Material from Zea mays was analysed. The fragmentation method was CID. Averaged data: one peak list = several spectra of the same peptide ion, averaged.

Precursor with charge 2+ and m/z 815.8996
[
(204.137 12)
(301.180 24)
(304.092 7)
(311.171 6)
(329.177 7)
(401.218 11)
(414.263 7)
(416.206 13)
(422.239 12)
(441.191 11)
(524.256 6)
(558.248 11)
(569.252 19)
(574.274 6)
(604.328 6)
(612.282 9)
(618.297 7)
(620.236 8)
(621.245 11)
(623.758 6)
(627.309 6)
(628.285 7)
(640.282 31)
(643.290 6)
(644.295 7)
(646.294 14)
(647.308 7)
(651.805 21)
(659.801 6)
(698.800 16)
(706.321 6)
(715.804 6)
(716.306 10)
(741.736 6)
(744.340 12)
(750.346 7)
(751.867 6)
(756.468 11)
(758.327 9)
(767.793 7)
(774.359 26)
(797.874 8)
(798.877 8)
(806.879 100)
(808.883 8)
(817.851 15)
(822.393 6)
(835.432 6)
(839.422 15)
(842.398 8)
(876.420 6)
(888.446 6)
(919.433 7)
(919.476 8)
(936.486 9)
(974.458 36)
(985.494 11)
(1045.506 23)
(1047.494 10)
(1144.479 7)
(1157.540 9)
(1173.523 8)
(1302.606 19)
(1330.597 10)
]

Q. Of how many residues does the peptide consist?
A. A total of 15 residues.

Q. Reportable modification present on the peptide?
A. No modification to report.

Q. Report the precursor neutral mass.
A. Applying (m/z − 1.00728) × 2 yields 1629.785 Da.

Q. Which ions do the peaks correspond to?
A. 204.137 (y2+); 301.180 (y3+); 311.171 (b3-H2O+); 329.177 (b3+); 416.206 (y4+); 441.191 (b4-NH3+); 569.252 (b5-NH3+); 628.285 (y6-H2O+); 640.282 (b6-NH3+); 643.290 (y12-NH3++); 646.294 (y6+); 647.308 (y6+ isotope); 651.805 (y12++); 744.340 (b7+); 751.867 (y14++); 774.359 (y7+); 806.879 (p-H2O++); 839.422 (b8-H2O+); 974.458 (y9+); 985.494 (b9+); 1045.506 (y10+); 1173.523 (y11+); 1302.606 (y12+); 1330.597 (b12+)

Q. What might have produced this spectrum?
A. QTVEQASLQETDPGK (confidence 0.99)

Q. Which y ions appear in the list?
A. y2, y3, y4, y6, y7, y9, y10, y11, y12 and y14.

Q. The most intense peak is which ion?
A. m/z 806.879 corresponds to p-H2O++, i.e. the whole peptide after loss of water.

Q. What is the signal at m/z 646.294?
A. m/z 646.294 is identified as y6+, representing the last 6 residues (ETDPGK), charge 1+.

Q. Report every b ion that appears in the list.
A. b3, b7, b9 and b12.